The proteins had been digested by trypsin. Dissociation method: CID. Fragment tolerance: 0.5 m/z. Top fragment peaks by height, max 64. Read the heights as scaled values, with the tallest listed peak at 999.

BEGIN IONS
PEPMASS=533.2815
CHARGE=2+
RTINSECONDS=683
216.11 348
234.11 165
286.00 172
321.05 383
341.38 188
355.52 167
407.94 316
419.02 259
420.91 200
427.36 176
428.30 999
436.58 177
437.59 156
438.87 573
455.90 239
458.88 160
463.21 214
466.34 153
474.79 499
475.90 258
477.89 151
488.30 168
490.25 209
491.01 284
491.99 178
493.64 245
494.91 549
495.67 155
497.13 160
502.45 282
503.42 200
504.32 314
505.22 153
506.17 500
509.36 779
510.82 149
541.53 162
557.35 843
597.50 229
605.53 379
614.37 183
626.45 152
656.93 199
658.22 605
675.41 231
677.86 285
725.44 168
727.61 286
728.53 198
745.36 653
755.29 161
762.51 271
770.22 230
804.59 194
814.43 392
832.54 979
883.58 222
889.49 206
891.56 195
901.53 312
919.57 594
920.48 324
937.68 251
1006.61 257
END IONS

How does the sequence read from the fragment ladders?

The precursor ion (m/z 533.2815, charge 2+) has a neutral mass of 1064.548 Da.

We read the y series from the C-terminus, starting from water plus a proton (19.018):
y2 234.11: +215.09 = maybe K/Q + S, or N + T; order not shown
y3 321.05: +86.94 = S
y5 509.36: +188.31 = maybe G + M, or S + T; order not shown
y7 725.44: +216.08 = maybe D + T, or E + S; order not shown
From the last y ion up to MH+: 340.12 = unidentified residues

Starting from a proton (1.007), the b series reads from the N-terminus:
b ion 341.38: +340.37 = unidentified residues
b ion 428.30: +86.92 = S
b ion 557.35: +129.05 = E
b ion 658.22: +100.87 = T
b ion 745.36: +87.14 = S
b ion 832.54: +87.18 = S
b ion 919.57: +87.03 = S
From the last b ion up to MH+ less water: 127.98 = K/Q

These singly charged ions give only part of the sequence: [340.37]SETSSS(K/Q).

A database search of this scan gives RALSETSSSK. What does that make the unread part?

RAL weighs 340.222, for the gap of 340.37.
Calculated mass 1064.546 Da; observed 1064.548 Da.

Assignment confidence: 99%
Assignments:
m/z 234.11: y2
m/z 321.05: y3
m/z 509.36: y5
m/z 725.44: y7
m/z 341.38: b3
m/z 428.30: b4
m/z 557.35: b5
m/z 658.22: b6
m/z 745.36: b7
m/z 832.54: b8
m/z 919.57: b9
m/z 814.43: b8-H2O
m/z 901.53: b9-H2O
m/z 920.48: b9 M+1